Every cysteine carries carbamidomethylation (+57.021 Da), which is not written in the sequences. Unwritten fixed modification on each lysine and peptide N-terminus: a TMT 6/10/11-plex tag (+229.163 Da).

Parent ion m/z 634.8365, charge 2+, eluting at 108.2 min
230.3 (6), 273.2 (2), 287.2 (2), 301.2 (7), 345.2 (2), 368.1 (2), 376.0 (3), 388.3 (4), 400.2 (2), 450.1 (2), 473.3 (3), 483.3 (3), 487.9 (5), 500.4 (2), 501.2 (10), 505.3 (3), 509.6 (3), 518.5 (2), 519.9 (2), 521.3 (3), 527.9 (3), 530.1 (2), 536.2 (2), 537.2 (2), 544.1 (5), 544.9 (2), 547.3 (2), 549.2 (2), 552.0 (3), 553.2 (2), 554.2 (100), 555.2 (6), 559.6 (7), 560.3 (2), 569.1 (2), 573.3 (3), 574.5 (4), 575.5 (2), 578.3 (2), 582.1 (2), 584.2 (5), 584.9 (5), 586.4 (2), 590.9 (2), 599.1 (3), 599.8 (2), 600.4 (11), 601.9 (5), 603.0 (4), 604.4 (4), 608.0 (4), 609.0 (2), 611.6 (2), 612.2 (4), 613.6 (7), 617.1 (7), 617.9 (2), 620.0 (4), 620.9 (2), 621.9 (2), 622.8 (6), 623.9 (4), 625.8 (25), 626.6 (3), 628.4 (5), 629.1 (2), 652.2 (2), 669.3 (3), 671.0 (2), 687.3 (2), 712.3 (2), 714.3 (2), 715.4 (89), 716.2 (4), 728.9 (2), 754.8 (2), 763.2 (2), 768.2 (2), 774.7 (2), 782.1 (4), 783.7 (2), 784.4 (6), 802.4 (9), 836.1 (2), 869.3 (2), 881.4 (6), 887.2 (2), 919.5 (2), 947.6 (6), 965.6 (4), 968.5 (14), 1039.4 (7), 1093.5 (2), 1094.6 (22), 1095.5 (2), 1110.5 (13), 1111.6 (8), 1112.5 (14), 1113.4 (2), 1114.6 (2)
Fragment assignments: {"y4": 554.2, "y5": 669.3, "y7": 881.4, "y8": 968.5, "b1": 301.2, "b2": 388.3, "b3": 501.2, "b4": 600.4, "b5": 715.4, "b6": 802.4, "b7": 965.6, "b8": 1094.6, "y4-H2O": 536.2, "y5-NH3": 652.2, "b3-H2O": 483.3, "b6-H2O": 784.4, "b7-H2O": 947.6, "a1": 273.2, "a3": 473.3, "parent-H2O²⁺": 625.8, "y4 isotope": 555.2, "b5 isotope": 716.2, "b8 isotope": 1095.5}
Shortlist:
#1 ASIVDSYER: high
Modified residues: only the fixed ones
Chemical formula: C52[13C]4H90N13[15N]O19
Theoretical neutral mass: 1267.6611 Da
Cleavages seen: 8 of 8
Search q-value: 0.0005
Neutral mass: 1267.658 Da
Order taken from the database: none

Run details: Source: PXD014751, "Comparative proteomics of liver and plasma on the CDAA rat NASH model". Sample: Rattus norvegicus. Sample conditions: strain: Han Wistar (RjHan:WI); time: 12 weeks on diet; diet: CDAA and CSAA animals mixed in one TMT plex. Enzyme: trypsin. MS instrument: Orbitrap Fusion Lumos | fragmentation: CID. MS2 resolution: low (0.5 m/z tolerance).